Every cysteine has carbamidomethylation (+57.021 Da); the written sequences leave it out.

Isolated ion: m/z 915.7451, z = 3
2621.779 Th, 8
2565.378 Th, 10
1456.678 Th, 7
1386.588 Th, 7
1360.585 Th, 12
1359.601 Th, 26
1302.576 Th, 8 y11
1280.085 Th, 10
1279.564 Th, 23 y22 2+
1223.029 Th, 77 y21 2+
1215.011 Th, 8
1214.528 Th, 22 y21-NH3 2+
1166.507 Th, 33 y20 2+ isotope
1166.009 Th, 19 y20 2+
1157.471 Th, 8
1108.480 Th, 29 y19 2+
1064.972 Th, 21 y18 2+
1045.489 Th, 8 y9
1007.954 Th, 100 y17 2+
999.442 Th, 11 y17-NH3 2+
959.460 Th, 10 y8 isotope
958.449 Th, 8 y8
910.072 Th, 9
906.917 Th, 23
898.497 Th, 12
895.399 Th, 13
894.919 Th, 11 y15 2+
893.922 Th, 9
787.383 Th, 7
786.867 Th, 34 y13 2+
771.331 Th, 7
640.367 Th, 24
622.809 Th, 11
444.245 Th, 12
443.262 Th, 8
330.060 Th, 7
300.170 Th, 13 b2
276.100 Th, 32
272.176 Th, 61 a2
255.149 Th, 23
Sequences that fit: {"WLNDSNPETDNRQESPSQENIDR at M+1": "90%"}
Modified residues: none
Molecular formula: C111H170N36O46
Calculated mass: 2743.2070 Da
Intensity explained: 63%
Cleavages seen: 11 of 22
Source protein: NEDD8 ultimate buster 1 (NUB1, Q9Y5A7)
Species: Homo sapiens
Neutral mass: 2744.213 Da (M+1 peak)
Residues whose order the peaks leave open: P7-E8, T9-D10, N11-R12, Q13-E14, P16-R23

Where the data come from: Organism(s): Homo sapiens. Conditions of this sample: material: cell lysate tryptic digest; method: 1D RP UHPLC-MS/MS, 480 min gradient. The peptide ions were fragmented by HCD.